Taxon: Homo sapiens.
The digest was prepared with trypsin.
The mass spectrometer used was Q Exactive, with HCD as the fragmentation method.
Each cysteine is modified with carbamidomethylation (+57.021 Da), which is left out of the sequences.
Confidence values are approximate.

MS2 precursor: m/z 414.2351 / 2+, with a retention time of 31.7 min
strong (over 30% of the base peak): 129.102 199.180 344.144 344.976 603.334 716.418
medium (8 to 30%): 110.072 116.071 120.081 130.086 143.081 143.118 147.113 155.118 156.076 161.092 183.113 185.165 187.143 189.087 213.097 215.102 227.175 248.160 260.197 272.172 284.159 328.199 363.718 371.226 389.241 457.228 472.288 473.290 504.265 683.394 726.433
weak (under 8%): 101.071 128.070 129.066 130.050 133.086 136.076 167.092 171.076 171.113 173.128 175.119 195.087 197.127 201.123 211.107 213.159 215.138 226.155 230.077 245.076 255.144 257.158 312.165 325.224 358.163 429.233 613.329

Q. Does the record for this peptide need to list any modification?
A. No modifications to list.

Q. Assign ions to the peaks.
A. [(147.113, "y(1) +K"), (260.197, "y(2) +L"), (389.241, "y(3) +E"), (201.123, "b(2) +VT"), (129.102, "y(1)-H2O"), (130.086, "y(1)-NH3"), (371.226, "y(3)-H2O"), (255.144, "y(4)-NH3++"), (183.113, "b(2)-H2O"), (284.159, "b(3)-H2O"), (173.128, "a(2)"), (110.072, "imm(H)")]

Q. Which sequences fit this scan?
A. {"VTTHELK": "very likely"}

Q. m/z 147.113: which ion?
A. That peak, m/z 147.113, is y(1): the last residue (K), charge 1+.

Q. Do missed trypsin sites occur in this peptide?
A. None were missed.